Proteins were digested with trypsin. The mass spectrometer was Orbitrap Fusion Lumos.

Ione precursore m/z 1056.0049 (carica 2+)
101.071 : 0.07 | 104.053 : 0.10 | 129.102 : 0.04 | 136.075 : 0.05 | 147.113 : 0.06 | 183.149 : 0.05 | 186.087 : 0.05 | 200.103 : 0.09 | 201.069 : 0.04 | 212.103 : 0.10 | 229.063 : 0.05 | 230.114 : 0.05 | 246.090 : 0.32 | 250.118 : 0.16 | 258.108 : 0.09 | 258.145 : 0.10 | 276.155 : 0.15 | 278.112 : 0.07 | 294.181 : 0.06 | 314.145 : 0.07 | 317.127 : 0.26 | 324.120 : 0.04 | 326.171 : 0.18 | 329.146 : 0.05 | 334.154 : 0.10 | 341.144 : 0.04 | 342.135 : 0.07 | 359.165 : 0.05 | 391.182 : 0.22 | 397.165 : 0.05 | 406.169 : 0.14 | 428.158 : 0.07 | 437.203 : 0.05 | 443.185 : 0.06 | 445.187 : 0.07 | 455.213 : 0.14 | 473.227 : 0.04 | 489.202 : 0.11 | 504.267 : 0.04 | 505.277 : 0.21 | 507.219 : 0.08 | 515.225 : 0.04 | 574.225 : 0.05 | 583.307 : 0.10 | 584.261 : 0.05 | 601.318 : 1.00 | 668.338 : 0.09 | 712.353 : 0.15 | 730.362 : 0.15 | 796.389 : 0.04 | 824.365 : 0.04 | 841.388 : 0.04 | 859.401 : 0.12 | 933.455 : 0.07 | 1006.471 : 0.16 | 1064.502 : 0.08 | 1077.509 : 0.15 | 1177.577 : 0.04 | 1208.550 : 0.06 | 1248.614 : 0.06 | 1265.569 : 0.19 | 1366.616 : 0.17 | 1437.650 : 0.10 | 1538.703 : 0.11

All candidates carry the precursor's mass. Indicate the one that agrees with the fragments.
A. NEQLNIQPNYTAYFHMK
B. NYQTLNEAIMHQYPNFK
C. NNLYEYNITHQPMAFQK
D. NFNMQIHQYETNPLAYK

B, which is NYQTLNEAIMHQYPNFK.

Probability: 99%
Marked peaks: Q immonium = 101.071 | M immonium = 104.053 | y1-H2O = 129.102 | Y immonium = 136.075 | y1 = 147.113 | a2 = 250.118 | b2 = 278.112 | y2 = 294.181 | internal-MHQ = 397.165 | b3 = 406.169 | b4-H2O = 489.202 | y4 = 505.277 | b4 = 507.219 | y5 = 668.338 | y6 = 796.389 | y7 = 933.455 | y8 = 1064.502 | y9 = 1177.577 | y10 = 1248.614